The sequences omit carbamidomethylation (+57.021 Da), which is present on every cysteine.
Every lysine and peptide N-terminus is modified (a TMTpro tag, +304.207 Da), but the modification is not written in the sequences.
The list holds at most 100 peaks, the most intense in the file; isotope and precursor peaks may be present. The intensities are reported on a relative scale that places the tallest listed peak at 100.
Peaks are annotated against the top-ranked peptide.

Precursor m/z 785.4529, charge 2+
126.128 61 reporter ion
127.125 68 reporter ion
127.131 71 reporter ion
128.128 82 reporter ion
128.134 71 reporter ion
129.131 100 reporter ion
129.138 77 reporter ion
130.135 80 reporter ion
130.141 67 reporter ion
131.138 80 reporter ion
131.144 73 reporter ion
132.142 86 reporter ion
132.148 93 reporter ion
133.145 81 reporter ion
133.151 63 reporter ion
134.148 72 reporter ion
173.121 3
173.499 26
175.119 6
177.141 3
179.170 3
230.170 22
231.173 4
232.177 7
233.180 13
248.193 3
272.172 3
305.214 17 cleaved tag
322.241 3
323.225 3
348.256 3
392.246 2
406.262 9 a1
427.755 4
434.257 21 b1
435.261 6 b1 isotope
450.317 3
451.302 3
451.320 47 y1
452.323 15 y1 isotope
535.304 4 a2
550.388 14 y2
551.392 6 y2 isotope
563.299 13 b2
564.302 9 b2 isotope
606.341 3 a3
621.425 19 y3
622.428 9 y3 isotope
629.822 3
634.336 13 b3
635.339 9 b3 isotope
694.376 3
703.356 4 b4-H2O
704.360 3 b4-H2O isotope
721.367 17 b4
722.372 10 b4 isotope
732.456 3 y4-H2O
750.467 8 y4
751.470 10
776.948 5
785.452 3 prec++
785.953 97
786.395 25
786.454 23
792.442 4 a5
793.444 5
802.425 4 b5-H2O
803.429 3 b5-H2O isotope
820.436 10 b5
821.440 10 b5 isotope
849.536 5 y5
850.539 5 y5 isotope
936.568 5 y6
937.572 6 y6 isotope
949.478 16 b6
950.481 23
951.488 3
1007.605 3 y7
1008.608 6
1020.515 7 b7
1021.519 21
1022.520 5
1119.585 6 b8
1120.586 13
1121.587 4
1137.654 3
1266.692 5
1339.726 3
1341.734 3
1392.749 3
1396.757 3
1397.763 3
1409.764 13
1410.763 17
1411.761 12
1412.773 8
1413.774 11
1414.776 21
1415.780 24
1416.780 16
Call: EEASVEAVK (confident)
Calculated monoisotopic mass: 1568.8907 Da | Precursor mass error: +0.4 ppm | Backbone bonds with an ion: 8 of 8 | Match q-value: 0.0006 | Source protein: G-protein coupled receptor-associated sorting protein 1 (Gprasp1, Q920R4) | Species: Rattus norvegicus | Observed mass: 1568.891 Da

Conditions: The material is from Rattus norvegicus. Experimental condition: material: whole brain. Cleaved with trypsin. The fragmentation method was HCD, and the measurements were made on Orbitrap Fusion.